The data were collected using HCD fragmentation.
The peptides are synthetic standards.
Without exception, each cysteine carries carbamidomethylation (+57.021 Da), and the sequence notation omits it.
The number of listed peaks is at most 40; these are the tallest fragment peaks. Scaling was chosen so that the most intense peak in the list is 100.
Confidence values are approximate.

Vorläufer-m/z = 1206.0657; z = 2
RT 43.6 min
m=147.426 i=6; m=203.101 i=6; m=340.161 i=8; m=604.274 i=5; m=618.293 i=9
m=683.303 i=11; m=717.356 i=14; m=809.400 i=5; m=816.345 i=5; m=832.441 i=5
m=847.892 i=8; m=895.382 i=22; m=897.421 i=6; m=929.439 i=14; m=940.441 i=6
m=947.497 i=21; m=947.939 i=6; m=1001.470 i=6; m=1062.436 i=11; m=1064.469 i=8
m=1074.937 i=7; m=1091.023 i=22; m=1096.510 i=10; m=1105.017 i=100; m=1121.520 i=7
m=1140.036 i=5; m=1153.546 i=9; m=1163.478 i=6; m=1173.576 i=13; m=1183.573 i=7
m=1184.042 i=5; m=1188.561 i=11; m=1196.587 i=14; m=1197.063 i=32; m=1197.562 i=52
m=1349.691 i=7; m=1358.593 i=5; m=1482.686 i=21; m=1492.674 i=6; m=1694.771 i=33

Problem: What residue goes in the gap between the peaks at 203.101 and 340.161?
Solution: The peaks are 137.060 apart, matching histidine (H) with residue mass 137.059.

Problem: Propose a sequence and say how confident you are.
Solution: VALSSCVPDWNELMNRQAHPS
Match confidence: 0.99

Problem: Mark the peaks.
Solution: 1105.017 b_19++, 1197.562 precursor-H2O++ iso1, 1694.771 y_14, 1197.063 precursor-H2O++, 1482.686 y_12, 929.439 b_9, 717.356 b_7, 1096.510 b_19-NH3++, 1153.546 b_20++, 618.293 b_6, 340.161 y_3, 847.892 y_14++, 1064.469 y_18++, 940.441 y_8, 203.101 y_2, 897.421 y_15++, 809.400 y_7, 1358.593 b_12

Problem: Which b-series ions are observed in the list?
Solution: b6, b7, b9, b12, b19 and b20.